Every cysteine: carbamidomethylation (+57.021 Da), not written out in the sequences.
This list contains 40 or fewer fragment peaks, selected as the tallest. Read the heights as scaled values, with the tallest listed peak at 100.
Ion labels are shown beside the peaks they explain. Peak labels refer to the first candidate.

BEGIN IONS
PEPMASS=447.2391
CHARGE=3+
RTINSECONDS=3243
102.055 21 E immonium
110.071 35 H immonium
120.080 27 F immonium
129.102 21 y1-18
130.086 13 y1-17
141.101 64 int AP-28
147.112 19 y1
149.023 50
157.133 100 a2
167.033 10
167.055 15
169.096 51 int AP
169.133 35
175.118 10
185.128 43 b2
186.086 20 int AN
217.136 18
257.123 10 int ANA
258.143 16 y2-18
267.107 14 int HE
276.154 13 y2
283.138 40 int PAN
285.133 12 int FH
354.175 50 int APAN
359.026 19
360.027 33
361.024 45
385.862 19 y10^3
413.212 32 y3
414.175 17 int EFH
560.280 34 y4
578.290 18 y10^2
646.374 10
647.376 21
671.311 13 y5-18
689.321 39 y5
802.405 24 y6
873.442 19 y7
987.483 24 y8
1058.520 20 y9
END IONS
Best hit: LAPANALEFHEK
Probability: 99%
Alternatives: none
Mods: none | Molecular formula: C61H94N16O18 | Bond coverage: 10 of 11 | Protein match: Phosphatidylinositol transfer protein beta isoform (LOC115582027, A0A671YA58) | Taxon: Sparus aurata | Measured neutral mass: 1338.695 Da | Order not shown by the fragments: L1-A2

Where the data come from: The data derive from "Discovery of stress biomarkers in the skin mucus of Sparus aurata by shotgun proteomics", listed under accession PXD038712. Species of origin: Sparus aurata. Sample conditions: material: skin mucus; treatment: hypoxia. The proteins had been digested by trypsin. Instrument | Q Exactive.